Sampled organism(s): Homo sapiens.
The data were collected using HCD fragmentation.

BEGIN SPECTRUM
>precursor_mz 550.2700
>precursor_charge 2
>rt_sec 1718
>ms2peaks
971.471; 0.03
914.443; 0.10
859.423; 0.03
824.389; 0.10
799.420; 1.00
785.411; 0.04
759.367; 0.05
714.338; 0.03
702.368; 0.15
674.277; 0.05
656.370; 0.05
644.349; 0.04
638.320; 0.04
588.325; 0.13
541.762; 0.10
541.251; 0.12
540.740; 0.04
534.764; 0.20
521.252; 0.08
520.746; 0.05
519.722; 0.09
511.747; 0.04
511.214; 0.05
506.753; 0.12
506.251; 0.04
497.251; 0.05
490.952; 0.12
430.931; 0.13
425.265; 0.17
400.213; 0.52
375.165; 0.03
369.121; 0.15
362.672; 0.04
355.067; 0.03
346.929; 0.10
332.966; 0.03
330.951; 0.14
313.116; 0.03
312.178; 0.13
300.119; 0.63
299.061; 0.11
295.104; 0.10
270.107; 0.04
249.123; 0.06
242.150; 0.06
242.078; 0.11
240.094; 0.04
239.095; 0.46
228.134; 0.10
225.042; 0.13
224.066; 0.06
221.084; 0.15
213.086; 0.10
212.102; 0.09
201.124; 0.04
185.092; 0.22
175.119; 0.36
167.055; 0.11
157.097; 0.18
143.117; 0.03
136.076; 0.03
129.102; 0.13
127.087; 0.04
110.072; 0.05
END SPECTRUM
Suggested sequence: ANDPNYLHR
Probability: 0.90
Other contenders: none found
Modifications: none; Chemical formula: C47H70N16O15; Mass error: +4.4 ppm; Cleavages seen: 7 of 8; Measured neutral mass: 1098.525 Da; Order not fixed by the main ion series: A1-N2
Identified fragments: 110.07 = Imm-H, 136.08 = Imm-Y, 175.12 = y1, 312.18 = y2, 375.17 = internal PNY, 400.21 = y6(2+), 425.27 = y3, 588.33 = y4, 702.37 = y5, 799.42 = y6, 914.44 = y7